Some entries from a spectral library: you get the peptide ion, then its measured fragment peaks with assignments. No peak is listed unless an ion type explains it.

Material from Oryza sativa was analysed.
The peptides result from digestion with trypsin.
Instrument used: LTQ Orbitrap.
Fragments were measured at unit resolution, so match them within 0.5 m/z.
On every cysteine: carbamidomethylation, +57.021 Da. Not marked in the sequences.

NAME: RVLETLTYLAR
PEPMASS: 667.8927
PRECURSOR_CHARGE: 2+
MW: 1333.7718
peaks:
#1 229.21;3 <y2-NH3>
#2 239.21;2 <b2-NH3>
#3 369.29;3 <b3>
#4 470.35;2 <a4>
#5 498.32;16 <b4>
#6 522.39;4 <y4>
#7 623.44;3 <y5>
#8 659.09;53 <p-H2O(2+)>
#9 659.70;100 <p-NH3(2+)>
#10 712.40;5 <b6>
#11 736.53;4 <y6>
#12 795.58;9 <b7-H2O>
#13 796.68;4 <b7-H2O M+1>
#14 813.53;13 <b7>
#15 819.44;2 <y7-H2O>
#16 820.44;3 <y7-NH3>
#17 837.57;37 <y7>
#18 838.39;3 <y7 M+1>
#19 958.58;2 <b8-H2O>
#20 959.58;3 <b8-NH3>
#21 966.60;8 <y8>
#22 967.65;2 <y8 M+1>
#23 976.54;24 <b8>
#24 977.58;3 <b8 M+1>
#25 1072.58;5 <b9-NH3>
#26 1079.62;18 <y9>
#27 1080.81;3 <y9 M+1>
#28 1089.48;18 <b9>
#29 1090.51;4 <b9 M+1>
#30 1143.73;4 <b10-NH3>
#31 1160.64;29 <b10>
#32 1178.63;21 <y10>
#33 1179.66;4 <y10 M+1>
Estimated probability: 0.99